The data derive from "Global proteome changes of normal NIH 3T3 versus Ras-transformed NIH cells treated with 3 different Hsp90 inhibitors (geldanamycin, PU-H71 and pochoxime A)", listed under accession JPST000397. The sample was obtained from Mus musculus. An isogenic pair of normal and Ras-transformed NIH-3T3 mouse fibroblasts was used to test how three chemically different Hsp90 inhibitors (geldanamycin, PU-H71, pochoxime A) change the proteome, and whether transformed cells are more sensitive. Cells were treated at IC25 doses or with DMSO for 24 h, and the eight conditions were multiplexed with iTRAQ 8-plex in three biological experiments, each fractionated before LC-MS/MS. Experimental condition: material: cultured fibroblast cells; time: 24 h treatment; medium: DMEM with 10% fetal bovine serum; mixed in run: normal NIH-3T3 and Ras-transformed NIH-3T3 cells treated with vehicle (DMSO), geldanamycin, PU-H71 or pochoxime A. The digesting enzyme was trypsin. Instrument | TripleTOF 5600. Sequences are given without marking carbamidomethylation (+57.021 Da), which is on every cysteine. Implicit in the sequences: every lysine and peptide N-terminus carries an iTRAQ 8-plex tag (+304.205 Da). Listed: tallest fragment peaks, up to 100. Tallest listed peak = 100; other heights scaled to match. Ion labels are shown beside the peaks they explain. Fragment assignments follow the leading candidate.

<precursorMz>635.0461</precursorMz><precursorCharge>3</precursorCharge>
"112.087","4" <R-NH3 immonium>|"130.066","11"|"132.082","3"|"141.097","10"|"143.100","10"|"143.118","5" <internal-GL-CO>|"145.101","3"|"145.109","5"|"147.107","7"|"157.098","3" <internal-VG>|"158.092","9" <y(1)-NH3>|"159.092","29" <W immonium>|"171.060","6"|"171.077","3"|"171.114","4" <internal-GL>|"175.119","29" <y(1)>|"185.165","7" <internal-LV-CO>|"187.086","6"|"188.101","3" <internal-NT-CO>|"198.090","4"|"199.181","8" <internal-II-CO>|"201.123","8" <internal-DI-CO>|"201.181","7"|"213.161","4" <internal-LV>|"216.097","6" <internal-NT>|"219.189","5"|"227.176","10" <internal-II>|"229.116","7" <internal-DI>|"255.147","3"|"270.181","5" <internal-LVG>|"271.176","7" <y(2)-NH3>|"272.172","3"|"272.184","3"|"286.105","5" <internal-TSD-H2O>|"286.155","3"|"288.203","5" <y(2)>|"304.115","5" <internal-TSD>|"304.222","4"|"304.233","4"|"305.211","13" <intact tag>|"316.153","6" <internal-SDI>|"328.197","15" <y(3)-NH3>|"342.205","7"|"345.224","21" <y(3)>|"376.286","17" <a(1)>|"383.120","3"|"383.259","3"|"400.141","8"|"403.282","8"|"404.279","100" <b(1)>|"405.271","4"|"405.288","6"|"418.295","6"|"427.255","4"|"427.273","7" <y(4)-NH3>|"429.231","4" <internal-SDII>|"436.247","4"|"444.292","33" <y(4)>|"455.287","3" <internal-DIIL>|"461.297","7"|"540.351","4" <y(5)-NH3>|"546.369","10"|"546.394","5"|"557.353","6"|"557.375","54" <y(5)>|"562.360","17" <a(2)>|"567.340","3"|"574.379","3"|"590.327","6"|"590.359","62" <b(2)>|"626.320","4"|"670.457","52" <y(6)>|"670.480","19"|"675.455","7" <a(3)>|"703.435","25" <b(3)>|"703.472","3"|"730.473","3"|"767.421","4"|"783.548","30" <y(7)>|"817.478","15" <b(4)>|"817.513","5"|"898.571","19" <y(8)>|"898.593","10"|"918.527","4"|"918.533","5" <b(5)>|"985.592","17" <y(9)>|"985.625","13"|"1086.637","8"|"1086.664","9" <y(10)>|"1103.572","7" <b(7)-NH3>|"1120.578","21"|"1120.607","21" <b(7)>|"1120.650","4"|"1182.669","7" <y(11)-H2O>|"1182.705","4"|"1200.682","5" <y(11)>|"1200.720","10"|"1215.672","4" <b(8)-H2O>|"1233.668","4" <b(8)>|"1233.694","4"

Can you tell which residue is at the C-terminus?
Arginine, symbol R.

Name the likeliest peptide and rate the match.
  VWINTSDIILVGLR (0.99)

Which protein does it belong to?
Eukaryotic translation initiation factor 1A, X-chromosomal (Eif1ax, Q8BMJ3), residues 69 to 82 (shared; other genes: 1).

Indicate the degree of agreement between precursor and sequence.
The calculated m/z comes out at 635.0488, for an error of -4.2 ppm.

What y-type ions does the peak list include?
y1, y2, y3, y4, y5, y6, y7, y8, y9, y10 and y11.